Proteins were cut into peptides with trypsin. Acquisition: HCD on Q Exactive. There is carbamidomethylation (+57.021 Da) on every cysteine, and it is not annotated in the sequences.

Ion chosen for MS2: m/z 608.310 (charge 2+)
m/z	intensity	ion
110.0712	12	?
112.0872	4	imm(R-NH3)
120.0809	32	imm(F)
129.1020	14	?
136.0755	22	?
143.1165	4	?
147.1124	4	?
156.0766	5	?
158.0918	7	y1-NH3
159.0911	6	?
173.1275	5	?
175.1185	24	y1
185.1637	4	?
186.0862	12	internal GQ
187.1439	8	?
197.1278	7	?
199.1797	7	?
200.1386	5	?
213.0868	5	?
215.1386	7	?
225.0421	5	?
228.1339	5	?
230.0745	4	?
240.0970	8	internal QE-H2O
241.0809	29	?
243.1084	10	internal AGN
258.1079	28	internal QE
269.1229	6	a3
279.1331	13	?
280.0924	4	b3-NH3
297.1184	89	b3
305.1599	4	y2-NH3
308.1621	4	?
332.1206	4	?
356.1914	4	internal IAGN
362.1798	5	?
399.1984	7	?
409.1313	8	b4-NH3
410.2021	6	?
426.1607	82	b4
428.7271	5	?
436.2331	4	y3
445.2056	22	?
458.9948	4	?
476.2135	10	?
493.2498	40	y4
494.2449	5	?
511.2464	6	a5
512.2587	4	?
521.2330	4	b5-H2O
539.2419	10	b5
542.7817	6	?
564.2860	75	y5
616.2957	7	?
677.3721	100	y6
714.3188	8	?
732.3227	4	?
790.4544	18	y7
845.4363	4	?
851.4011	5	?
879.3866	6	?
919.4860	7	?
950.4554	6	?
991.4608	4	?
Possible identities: {"(pyro)-QGQEIIAGNFR": "almost certain"}
Modifications: cyclisation to pyroglutamate on the N-terminus | Calculated monoisotopic mass: 1214.6044 Da | Intensity explained: 66% | Bonds covered: 7 of 10 | Precursor neutral mass: 1214.605 Da | Residues the ladder does not order: Q1-Q3, N9-F10